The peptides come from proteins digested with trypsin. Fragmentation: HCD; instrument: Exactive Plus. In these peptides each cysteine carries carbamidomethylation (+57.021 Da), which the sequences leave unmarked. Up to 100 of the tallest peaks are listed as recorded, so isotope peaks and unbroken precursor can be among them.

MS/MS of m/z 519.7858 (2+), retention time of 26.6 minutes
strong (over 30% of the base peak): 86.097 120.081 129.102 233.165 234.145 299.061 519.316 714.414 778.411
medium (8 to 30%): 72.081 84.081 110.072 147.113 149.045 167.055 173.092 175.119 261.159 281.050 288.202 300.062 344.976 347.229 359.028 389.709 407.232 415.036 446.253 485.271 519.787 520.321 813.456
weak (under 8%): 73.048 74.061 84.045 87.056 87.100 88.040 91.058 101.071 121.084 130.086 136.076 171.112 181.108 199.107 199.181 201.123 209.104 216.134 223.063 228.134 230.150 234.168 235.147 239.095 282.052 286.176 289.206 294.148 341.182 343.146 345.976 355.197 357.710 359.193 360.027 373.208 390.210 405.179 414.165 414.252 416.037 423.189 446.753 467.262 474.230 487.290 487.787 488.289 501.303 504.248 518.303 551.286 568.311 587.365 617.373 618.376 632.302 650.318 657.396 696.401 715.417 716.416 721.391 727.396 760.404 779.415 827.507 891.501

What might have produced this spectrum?
FLGGIKEM[Oxidation]K
Reliability: 99%

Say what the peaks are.
120.081 is immonium F, 233.165 is a2, 86.097 is immonium L/I, 778.411 is y7, 129.102 is y1-H2O, 714.414 is y7-CH4SO, 84.081 is immonium K-NH3, 261.159 is b2, 389.709 is y7^2, 147.113 is y1, 446.253 is y8^2, 519.787 is parent^2, 294.148 is y2, 779.415 is y7 13C, 715.417 is y7-CH4SO 13C, 234.168 is a2 13C, 414.252 is y8-CH4SO^2, 487.787 is parent-CH4SO^2, 130.086 is y1-NH3, 357.710 is y7-CH4SO^2, 551.286 is y4, 121.084 is immonium F 13C, 423.189 is y3, 390.210 is y7^2 13C, 84.045 is immonium E-H2O, 891.501 is y8, 405.179 is y3-H2O, 230.150 is y2-CH4SO, 487.290 is y4-CH4SO, 760.404 is y7-H2O, 488.289 is parent-CH4SO^2 13C, 721.391 is y6, 359.193 is y3-CH4SO, 228.134 is internal LGG, 446.753 is y8^2 13C, 716.416 is y7-CH4SO 13C2, 657.396 is y6-CH4SO, 87.100 is immonium L/I 13C

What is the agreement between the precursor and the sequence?
theoretical_mz=519.7863; error=-0.9 ppm.